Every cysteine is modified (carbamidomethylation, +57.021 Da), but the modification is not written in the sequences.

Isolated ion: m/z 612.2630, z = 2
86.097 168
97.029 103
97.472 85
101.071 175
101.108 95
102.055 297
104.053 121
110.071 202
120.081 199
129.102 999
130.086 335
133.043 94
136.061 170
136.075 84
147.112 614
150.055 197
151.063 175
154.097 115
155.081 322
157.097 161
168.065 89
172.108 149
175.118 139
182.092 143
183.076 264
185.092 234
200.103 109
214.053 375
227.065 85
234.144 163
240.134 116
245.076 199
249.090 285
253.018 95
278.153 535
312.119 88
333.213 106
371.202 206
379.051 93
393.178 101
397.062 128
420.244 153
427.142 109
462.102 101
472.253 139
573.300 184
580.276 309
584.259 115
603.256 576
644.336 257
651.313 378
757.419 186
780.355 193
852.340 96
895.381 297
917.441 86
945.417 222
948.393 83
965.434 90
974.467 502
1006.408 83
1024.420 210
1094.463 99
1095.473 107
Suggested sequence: QAEDEACSSVK (confidence 99%)
Theoretical neutral mass: 1222.5136 Da
Precursor mass error: -1.7 ppm
Intensity explained: 44%
Cleavages seen: 8 of 10
Protein match: Mitoguardin 1 (Miga1, Q4QQM5)
Order not shown by the fragments: Q1-A2, S9-V10
Ion assignments:
86.097 168 n/a
97.029 103 n/a
97.472 85 n/a
101.071 175 a1
101.108 95 K immonium
102.055 297 E immonium
104.053 121 n/a
110.071 202 n/a
120.081 199 n/a
129.102 999 y1-H2O
130.086 335 y1-NH3
133.043 94 C(cam) immonium
136.061 170 n/a
136.075 84 n/a
147.112 614 y1
150.055 197 n/a
151.063 175 n/a
154.097 115 n/a
155.081 322 n/a
157.097 161 n/a
168.065 89 n/a
172.108 149 a2
175.118 139 n/a
182.092 143 b2-H2O
183.076 264 b2-NH3
185.092 234 n/a
200.103 109 b2
214.053 375 n/a
227.065 85 n/a
234.144 163 n/a
240.134 116 n/a
245.076 199 n/a
249.090 285 n/a
253.018 95 n/a
278.153 535 n/a
312.119 88 b3-NH3
333.213 106 y3
371.202 206 n/a
379.051 93 n/a
393.178 101 n/a
397.062 128 n/a
420.244 153 y4
427.142 109 b4-NH3
462.102 101 n/a
472.253 139 n/a
573.300 184 n/a
580.276 309 y5
584.259 115 n/a
603.256 576 precursor-H2O^2
644.336 257 n/a
651.313 378 y6
757.419 186 n/a
780.355 193 y7
852.340 96 n/a
895.381 297 y8
917.441 86 n/a
945.417 222 n/a
948.393 83 n/a
965.434 90 n/a
974.467 502 n/a
1006.408 83 y9-H2O
1024.420 210 y9
1094.463 99 n/a
1095.473 107 n/a
Further peaks fit a co-eluting peptide: TM[+15.9949]GCLATTHSK/2 at m/z 611.78, with 234.144 y2; 249.090 b2; 371.202 y3; 472.253 y4; 573.300 y5; 644.336 y6; 757.419 y7; 974.467 y9

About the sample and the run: Sample: Mus musculus. The sample: genotype: wild type. Protease used: trypsin. Instrument: Q Exactive Plus (fragmentation by HCD).